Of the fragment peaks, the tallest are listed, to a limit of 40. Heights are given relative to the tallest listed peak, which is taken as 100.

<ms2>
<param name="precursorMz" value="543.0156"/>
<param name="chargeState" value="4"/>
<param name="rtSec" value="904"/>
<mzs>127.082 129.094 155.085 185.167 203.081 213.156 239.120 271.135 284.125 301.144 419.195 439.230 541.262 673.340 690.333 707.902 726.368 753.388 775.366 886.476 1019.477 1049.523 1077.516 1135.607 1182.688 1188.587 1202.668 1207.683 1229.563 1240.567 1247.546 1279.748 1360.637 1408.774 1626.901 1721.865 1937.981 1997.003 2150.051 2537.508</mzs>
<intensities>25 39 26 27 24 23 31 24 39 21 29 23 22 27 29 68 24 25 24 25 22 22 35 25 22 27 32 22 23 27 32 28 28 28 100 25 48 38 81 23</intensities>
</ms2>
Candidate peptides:
#1 GPEYWDRNTQIYKAQAQT	low, 60%
Observed mass: 2168.033 Da
Explained peaks: 284.125 (b_3); 1997.003 (y_16-H2O); 1247.546 (b_10); 1360.637 (b_11); 155.085 (b_2); 127.082 (a_2); 1229.563 (b_10-H2O); 301.144 (y_3-H2O)

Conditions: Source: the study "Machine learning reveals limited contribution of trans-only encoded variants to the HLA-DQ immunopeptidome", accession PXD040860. The biological material was derived from Homo sapiens. The analysis was done without digesting the sample with a protease. Mass spectrometer used: TripleTOF 5600.